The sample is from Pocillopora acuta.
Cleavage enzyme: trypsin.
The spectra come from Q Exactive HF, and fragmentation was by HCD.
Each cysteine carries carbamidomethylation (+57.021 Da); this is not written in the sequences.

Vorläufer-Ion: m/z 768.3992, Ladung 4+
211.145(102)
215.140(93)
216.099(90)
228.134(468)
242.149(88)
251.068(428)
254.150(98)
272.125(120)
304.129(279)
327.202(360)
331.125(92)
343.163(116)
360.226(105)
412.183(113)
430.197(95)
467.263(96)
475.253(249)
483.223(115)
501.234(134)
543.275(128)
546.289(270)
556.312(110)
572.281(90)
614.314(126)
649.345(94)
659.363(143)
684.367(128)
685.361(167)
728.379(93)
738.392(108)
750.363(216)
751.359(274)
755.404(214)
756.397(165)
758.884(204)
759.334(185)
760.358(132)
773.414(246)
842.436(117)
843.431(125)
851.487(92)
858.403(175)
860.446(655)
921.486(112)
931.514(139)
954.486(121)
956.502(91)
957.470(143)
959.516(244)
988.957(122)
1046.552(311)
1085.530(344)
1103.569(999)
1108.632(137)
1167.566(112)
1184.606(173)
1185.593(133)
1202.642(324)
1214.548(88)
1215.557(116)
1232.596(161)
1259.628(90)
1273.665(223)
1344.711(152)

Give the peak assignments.
internal SQ 216.10
b2 228.13
internal AAV 242.15
internal AAE 272.13
b3 327.20
internal SQD 331.13
internal QDV 343.16
y3 360.23
b5-18 467.26
y4 475.25
y11-18^2 543.28
y5 546.29
b6 556.31
y6 659.36
b7 684.37
y15-18^2 728.38
b8 755.40
y7-17 756.40
y7 773.41
b9 842.44
y8-17 843.43
y8 860.45
y9 959.52
y10 1046.55
b11 1085.53
y11 1103.57
b12-17 1167.57
b12 1184.61
y12-17 1185.59
y12 1202.64
y13 1273.67
y14 1344.71

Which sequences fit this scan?
NLVSAAQASQDVLASAAEAAVGSVSNLADNVK
Reliability: firm, 99%

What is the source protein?
FERM domain-containing protein (pdam_00014226, A0A3M6UGJ7, Pocillopora damicornis), residues 2018 to 2049; the same sequence is also encoded elsewhere (other genes: 1).

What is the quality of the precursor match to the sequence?
The deviation from the calculated m/z of 768.3967 is +3.2 ppm.

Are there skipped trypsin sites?
None were missed.